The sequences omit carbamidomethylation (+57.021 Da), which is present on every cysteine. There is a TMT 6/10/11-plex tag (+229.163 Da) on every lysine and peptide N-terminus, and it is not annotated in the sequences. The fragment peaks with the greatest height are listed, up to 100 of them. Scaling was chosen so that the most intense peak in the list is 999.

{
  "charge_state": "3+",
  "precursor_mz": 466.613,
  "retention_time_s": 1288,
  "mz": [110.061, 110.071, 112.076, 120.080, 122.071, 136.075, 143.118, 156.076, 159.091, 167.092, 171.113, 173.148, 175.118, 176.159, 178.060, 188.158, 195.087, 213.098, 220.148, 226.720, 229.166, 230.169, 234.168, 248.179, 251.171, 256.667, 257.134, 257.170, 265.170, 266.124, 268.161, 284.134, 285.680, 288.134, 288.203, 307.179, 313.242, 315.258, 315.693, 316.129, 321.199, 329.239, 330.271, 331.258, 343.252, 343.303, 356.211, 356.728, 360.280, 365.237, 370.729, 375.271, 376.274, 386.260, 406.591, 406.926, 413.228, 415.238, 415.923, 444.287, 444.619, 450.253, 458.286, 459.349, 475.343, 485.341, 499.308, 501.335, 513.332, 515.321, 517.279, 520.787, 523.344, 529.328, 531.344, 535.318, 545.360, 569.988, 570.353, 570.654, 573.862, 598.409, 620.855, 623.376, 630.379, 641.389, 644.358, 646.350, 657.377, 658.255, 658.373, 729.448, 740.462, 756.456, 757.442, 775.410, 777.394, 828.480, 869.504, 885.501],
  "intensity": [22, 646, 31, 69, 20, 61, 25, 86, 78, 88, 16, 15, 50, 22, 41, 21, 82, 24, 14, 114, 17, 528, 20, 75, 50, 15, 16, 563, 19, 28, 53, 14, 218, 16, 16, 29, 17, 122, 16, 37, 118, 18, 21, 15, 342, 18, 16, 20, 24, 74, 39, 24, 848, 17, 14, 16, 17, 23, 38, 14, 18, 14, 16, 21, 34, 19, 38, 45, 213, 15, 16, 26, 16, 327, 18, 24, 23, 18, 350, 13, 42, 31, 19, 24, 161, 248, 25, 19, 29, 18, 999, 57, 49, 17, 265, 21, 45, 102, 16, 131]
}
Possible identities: {"IWEVAGHK": "confident"}
Modified residues: only the fixed ones; Formula: C60[13C]8H106N14[15N]2O15; Calculated mass: 1396.8233 Da; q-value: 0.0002; Source protein: Aldose 1-epimerase (At3g17940, A0A384KAZ8); Position in protein: 108-115; Residues the ladder does not order: none
Marked peaks:
Imm-H 110.071
internal-VA-CO 143.118
Imm-W 159.091
internal-GH-CO 167.092
internal-VA 171.113
internal-GH 195.087
cleaved tag 230.169
y2++ 257.170
internal-AGH 266.124
y3++ 285.680
internal-WE-CO 288.134
a1+ 315.258
internal-WE 316.129
y4++ 321.199
b1+ 343.252
y5++ 370.729
y1+ 376.274
a2+ 501.335
y2+ 513.332
b2+ 529.328
y3+ 570.353
y4-H2O+ 623.376
a3+ 630.379
y4+ 641.389
b3+ 658.373
a4+ 729.448
y5+ 740.462
b4+ 757.442
b5+ 828.480
y6+ 869.504
b6+ 885.501

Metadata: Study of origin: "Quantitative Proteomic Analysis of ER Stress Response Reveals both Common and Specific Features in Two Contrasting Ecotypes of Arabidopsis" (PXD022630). Sample species: Arabidopsis thaliana. Conditions of this sample: material: whole seedlings. Proteolysis was carried out with trypsin. The peptide ions were fragmented by HCD; the mass spectrometer was Q Exactive.